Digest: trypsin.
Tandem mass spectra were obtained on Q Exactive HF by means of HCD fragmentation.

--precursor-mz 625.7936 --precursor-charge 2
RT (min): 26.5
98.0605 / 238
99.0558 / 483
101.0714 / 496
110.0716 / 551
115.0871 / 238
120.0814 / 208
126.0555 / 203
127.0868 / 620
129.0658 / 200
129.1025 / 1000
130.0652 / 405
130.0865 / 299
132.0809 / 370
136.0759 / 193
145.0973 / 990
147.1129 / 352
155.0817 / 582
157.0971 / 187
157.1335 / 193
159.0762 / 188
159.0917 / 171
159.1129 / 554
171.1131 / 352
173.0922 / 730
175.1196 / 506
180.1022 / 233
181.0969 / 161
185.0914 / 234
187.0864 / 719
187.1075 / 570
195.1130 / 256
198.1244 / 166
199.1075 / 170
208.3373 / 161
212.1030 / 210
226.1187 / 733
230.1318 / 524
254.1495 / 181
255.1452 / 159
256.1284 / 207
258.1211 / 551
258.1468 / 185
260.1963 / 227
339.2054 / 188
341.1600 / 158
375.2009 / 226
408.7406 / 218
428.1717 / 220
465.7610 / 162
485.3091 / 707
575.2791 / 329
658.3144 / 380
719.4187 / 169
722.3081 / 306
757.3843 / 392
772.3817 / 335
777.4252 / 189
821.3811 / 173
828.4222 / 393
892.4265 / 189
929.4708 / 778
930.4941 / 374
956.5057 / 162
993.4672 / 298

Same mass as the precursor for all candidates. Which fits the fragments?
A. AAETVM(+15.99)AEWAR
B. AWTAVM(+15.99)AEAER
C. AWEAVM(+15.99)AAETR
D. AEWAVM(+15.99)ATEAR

Answer B: AWTAVM(+15.99)AEAER. Matched b and y ions: 1 for A, 8 for B, 3 for C and 2 for D.

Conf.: very high, 99%
Fragment ions: 159.09 is imm(W), 175.12 is y1, 230.13 is a2, 258.12 is b2, 341.16 is b3-18, 375.20 is y3, 575.28 is y5, 658.31 is b6-18, 722.31 is y6, 757.38 is y7-64, 821.38 is y7, 828.42 is y8-64, 892.43 is y8, 929.47 is y9-64, 993.47 is y9